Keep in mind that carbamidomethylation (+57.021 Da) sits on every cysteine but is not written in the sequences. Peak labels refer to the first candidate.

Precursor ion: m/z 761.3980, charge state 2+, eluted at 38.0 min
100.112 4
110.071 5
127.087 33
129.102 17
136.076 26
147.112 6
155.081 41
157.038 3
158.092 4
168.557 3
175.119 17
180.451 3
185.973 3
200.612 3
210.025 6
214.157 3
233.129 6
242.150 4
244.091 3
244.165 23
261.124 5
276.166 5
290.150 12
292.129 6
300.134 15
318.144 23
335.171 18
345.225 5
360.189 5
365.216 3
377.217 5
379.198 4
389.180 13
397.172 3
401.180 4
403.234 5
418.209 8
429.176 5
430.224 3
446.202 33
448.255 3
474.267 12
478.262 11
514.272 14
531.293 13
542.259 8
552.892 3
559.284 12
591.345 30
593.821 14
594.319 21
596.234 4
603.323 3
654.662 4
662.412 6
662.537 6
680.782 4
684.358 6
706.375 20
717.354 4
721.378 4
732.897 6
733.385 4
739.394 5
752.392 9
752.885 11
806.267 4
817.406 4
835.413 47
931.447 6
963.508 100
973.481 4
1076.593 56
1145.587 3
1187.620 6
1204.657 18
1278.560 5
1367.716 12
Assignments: 127.087 [a2]; 136.076 [immonium Y]; 155.081 [b2]; 158.092 [y1-NH3]; 175.119 [y1]; 233.129 [int(PY-CO)]; 242.150 [int(QI)]; 261.124 [int(PY)]; 276.166 [y2]; 290.150 [a3]; 292.129 [int(YQ)]; 300.134 [b3-H2O]; 318.144 [b3]; 360.189 [y3-NH3]; 377.217 [y3]; 389.180 [int(PYQ)]; 418.209 [y7++]; 429.176 [b4-NH3]; 446.202 [b4]; 478.262 [y4]; 531.293 [a5]; 542.259 [b5-NH3]; 559.284 [b5]; 591.345 [y5]; 593.821 [y10-H2O++]; 594.319 [y10-NH3++]; 684.358 [y11++]; 706.375 [y6]; 732.897 [y12++]; 752.392 [precursor-H2O++]; 752.885 [precursor-NH3++]; 817.406 [y7-H2O]; 835.413 [y7]; 931.447 [b8]; 963.508 [y8]; 1076.593 [y9]; 1145.587 [b10]; 1187.620 [y10-NH3]; 1204.657 [y10]; 1367.716 [y11]
First choice: GPYQIKEDITTTR
Estimated probability: 0.99
Alternatives: n/a
Chemical formula: C66H108N18O23; Theoretical neutral mass: 1520.7835 Da; Mass error: -1.3 ppm; Share of listed intensity explained: 76%; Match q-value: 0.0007; Observed mass: 1520.781 Da; Peptide ends: one end was not made by the enzyme; Residues the ladder does not order: none

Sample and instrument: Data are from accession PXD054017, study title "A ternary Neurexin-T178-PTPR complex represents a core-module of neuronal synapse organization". Species listed for the study: Mus musculus and Rattus norvegicus. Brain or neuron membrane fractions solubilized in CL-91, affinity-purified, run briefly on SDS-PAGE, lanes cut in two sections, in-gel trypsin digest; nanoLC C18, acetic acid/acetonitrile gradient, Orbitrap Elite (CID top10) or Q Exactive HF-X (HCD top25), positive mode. Protease: trypsin.